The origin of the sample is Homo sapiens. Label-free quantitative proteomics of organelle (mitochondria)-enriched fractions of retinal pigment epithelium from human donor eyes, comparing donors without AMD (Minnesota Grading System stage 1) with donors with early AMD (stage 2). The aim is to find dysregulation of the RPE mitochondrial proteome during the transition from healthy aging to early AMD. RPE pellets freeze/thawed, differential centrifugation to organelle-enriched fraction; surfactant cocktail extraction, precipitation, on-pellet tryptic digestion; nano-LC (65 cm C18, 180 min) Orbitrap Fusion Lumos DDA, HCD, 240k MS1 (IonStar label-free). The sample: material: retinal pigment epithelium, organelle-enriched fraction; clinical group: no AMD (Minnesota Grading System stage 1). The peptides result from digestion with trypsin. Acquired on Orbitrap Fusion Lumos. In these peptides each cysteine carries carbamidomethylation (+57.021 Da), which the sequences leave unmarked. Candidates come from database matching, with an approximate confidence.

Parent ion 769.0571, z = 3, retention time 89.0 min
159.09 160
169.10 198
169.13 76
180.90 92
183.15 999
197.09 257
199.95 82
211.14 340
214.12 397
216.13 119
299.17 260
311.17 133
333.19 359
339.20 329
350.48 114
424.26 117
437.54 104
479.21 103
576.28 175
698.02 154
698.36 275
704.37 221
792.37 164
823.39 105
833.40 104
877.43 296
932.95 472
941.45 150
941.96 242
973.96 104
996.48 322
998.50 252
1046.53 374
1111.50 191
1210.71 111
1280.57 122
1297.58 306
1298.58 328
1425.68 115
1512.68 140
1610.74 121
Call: VNPIQGLASKWDYEKNEWK [firm, 99%]
Modified residues: none
Molecular formula: C106H157N27O31
Theoretical neutral mass: 2304.1539 Da
Precursor error: -1.9 ppm
Explained intensity: 78%
Bonds covered: 12 of 18
Protein: Cytochrome c oxidase subunit 4 isoform 1, mitochondrial (COX4I1, P13073)
Observed mass: 2304.149 Da
Peak identities: 333.19: y2, 576.28: y4, 704.37: y5, 996.48: y7, 1111.50: y8, 1297.58: y9, 1425.68: y10, 792.37: y12(2+), 877.43: y14(2+), 941.45: y15(2+), 1046.53: y17(2+), 698.02: y17(3+), 214.12: b2, 311.17: b3, 424.26: b4, 1280.57: y9-NH3, 932.95: y15-NH3(2+), 197.09: b2-NH3, 183.15: int. PI-CO, 211.14: int. PI, 216.13: int. SK, 299.17: int. IQG, 339.20: int. PIQ, 159.09: immonium W, 941.96: y15(2+) M+1, 1298.58: y9 M+1